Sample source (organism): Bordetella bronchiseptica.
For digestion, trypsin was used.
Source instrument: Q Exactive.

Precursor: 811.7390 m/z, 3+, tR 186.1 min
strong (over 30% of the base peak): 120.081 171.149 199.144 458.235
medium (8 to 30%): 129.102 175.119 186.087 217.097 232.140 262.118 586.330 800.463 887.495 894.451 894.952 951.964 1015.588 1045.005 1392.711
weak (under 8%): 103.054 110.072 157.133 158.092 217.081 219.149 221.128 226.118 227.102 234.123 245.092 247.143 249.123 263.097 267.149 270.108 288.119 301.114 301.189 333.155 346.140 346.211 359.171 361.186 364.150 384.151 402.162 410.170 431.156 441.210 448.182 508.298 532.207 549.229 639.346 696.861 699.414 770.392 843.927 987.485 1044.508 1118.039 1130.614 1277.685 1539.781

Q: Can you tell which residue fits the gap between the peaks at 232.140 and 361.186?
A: Subtraction gives 129.046, which matches the residue mass of glutamate (E) (129.043).

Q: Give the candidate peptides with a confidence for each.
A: VVFNADTFFDFDKSTLKPEGR
Confidence: confident, 99%

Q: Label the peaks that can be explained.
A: 175.119 y1+ | 232.140 y2+ | 361.186 y3+ | 458.235 y4+ | 586.330 y5+ | 699.414 y6+ | 800.463 y7+ | 887.495 y8+ | 1015.588 y9+ | 508.298 y9++ | 1130.614 y10+ | 1277.685 y11+ | 639.346 y11++ | 1392.711 y12+ | 696.861 y12++ | 1539.781 y13+ | 770.392 y13++ | 843.927 y14++ | 951.964 y16++ | 987.485 y17++ | 1044.508 y18++ | 1118.039 y19++ | 199.144 b2+ | 346.211 b3+ | 158.092 y1-NH3+ | 441.210 y4-NH3+ | 171.149 a2+ | 186.087 internal NA | 217.081 internal DT | 219.149 internal VF-CO | 221.128 internal TF-CO | 227.102 internal PE | 234.123 internal FN-CO | 247.143 internal VF | 249.123 internal TF | 262.118 internal FN | 270.108 internal ADT-H2O | 288.119 internal ADT | 301.114 internal NAD | 333.155 internal FNA | 346.140 internal DTF-H2O | 364.150 internal DTF | 402.162 internal NADT | 410.170 internal FFD | 448.182 internal FNAD | 120.081 Imm-F | 1045.005 y18++ isotope

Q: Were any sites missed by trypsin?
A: Missed after K13; count 1.

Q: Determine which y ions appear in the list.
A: y1, y2, y3, y4, y5, y6, y7, y8, y9, y10, y11, y12, y13, y14, y16, y17, y18 and y19.

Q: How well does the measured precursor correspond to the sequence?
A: The calculated value is m/z 811.7410, and the resulting error is -2.5 ppm.